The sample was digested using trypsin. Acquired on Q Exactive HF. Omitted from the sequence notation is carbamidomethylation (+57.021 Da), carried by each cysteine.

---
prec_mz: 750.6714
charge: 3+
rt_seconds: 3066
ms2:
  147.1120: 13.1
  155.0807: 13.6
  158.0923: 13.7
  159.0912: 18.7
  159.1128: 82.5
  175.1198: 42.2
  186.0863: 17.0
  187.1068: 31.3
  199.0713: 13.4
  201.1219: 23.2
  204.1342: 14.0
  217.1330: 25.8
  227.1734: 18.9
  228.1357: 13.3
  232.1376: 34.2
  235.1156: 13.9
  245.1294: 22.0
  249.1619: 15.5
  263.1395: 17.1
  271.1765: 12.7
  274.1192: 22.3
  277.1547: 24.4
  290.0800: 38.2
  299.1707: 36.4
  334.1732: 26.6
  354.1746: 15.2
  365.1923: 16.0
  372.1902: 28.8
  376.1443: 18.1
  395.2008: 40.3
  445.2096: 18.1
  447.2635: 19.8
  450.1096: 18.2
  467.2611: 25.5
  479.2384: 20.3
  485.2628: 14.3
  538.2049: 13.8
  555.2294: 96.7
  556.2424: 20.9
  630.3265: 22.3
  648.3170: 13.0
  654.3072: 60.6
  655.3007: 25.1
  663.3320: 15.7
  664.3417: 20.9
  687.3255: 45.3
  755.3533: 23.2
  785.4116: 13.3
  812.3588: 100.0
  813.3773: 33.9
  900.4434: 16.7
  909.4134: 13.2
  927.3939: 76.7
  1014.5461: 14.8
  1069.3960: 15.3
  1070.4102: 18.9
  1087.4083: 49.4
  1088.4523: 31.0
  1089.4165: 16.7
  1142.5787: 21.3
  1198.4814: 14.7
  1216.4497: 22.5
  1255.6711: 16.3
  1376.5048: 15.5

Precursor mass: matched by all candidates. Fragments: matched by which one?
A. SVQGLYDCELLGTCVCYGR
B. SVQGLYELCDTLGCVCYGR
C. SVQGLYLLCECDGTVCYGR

Best fit: C

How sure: near certain, 99%
Annotation:
* 812.36 = y7
* 555.23 = y4
* 159.11 = a2
* 927.39 = y8
* 654.31 = y5
* 1087.41 = y9
* 175.12 = y1
* 395.20 = y3
* 290.08 = internal CE
* 299.17 = internal QGL
* 232.14 = y2
* 187.11 = b2
* 372.19 = b4
* 334.17 = internal GLY
* 467.26 = b5-H2O
* 277.15 = internal LY
* 755.35 = y6
* 201.12 = internal TV
* 1216.45 = y10
* 274.12 = internal LC
* 630.33 = b6-H2O
* 227.17 = internal LL
* 1070.41 = y9-NH3
* 450.11 = internal CEC
* 186.09 = internal QG
* 1376.50 = y11
* 1069.40 = y9-H2O
* 354.17 = b4-H2O
* 1198.48 = y10-H2O
* 485.26 = b5
* 538.20 = y4-NH3
* 158.09 = y1-NH3